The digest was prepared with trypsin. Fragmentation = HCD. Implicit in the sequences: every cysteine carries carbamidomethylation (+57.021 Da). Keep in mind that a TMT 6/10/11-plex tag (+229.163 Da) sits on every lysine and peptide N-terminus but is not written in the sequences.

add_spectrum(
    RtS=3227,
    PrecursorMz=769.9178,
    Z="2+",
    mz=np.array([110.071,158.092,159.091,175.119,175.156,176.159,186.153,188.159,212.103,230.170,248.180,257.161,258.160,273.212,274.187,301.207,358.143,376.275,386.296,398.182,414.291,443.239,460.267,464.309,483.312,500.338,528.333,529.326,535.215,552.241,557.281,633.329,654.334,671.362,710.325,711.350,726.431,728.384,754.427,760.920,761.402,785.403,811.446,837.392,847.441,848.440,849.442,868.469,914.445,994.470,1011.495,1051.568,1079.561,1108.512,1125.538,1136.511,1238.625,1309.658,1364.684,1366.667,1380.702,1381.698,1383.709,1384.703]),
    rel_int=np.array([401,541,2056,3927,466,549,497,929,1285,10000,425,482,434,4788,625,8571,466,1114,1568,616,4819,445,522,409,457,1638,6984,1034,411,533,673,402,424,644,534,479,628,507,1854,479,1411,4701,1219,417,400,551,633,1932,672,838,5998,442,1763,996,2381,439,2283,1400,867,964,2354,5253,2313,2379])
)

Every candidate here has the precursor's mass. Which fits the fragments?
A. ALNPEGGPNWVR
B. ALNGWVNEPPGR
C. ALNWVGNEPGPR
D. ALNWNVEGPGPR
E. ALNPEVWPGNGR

A, ALNPEGGPNWVR. How many b and y ions match? 17 for A, 7 for B, 7 for C, 7 for D and 10 for E.

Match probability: 99%
Peak assignments:
- y1-NH3+, 158.092
- W immonium, 159.091
- y1+, 175.119
- internal NP, 212.103
- tag ion, 230.170
- y2-NH3+, 257.161
- a1+, 273.212
- y2+, 274.187
- b1+, 301.207
- a2+, 386.296
- internal PNW, 398.182
- b2+, 414.291
- y3-NH3+, 443.239
- y3+, 460.267
- a3+, 500.338
- b3+, 528.333
- internal PEGGPN, 552.241
- y4-NH3+, 557.281
- y5-NH3+, 654.334
- y5+, 671.362
- y6-NH3+, 711.350
- a5+, 726.431
- y6+, 728.384
- b5+, 754.427
- parent-NH3++, 761.402
- y7+, 785.403
- b6+, 811.446
- b7+, 868.469
- y8+, 914.445
- y9-NH3+, 994.470
- y9+, 1011.495
- a9+, 1051.568
- b9+, 1079.561
- y10-NH3+, 1108.512
- y10+, 1125.538
- y11+, 1238.625